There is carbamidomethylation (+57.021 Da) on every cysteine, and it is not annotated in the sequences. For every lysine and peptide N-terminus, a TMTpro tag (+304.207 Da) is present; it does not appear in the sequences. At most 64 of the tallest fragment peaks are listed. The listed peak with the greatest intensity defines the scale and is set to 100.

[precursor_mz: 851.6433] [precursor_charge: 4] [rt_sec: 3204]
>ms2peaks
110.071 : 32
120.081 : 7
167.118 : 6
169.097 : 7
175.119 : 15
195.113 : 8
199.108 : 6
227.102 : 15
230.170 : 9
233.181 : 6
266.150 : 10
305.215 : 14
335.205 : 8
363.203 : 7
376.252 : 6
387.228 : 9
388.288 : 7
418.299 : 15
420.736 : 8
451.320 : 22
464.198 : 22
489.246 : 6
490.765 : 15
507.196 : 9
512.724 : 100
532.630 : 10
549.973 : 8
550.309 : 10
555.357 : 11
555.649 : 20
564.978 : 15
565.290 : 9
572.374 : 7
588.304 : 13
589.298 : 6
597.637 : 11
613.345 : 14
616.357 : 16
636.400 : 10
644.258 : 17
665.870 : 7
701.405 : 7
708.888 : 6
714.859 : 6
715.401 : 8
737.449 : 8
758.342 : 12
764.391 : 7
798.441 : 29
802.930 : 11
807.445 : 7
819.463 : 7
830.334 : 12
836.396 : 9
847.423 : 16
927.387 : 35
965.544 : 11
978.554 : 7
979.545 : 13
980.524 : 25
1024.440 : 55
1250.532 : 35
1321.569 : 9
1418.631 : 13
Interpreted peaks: 175.12 y1 | 507.20 y4 | 644.26 y5 | 830.33 y6 | 927.39 y7 | 464.20 y7^2 | 1024.44 y8 | 512.72 y8^2 | 1250.53 y10 | 1321.57 y11 | 1418.63 y12 | 758.34 y13^2 | 418.30 b1 | 555.36 b2 | 335.21 b3^2 | 420.74 b5^2 | 714.86 b10^2 | 764.39 b11^2 | 980.52 b7-98 | 490.77 b7-98^2 | 665.87 b10-98^2 | 715.40 b11-98^2 | 847.42 b13-98^2 | 167.12 int. PP-28 | 169.10 int. PA | 195.11 int. PP | 199.11 int. PE-28 | 227.10 int. PE | 266.15 int. PPA | 363.20 int. PPPA | 589.30 int. PPPAPE | 110.07 imm(H) | 305.22 tag ion
Sequences that fit:
1) LHNGNAS(+79.97)PPRVPS(+79.97)PPPAPEPPWHCGDR: 0.99
Calculated monoisotopic mass: 3402.5443 Da
Error: -0.1 ppm
Bonds covered: 16 of 26
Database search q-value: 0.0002
Source protein: Protein KHNYN (KHNYN, O15037)
Position in protein: 347-373
Precursor neutral mass: 3402.544 Da

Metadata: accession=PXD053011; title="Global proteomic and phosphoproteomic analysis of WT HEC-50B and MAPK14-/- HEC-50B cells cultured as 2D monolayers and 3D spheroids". The material is from Homo sapiens. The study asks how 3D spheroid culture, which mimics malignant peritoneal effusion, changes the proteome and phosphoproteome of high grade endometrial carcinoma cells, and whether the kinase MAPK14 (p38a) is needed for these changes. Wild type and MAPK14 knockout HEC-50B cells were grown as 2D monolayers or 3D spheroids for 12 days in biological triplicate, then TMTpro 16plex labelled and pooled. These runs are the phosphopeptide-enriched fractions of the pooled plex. Sample conditions: strain: HEC-50B; material: cells; time: 12 days culture; extract: phosphopeptides (Fe-NTA enrichment); mixed conditions: wild type and MAPK14 knockout, 2D monolayer and 3D spheroid; fraction: 4. Protein digestion was performed with trypsin. For these measurements the instrument was Orbitrap Exploris 480 and fragmentation was done by HCD.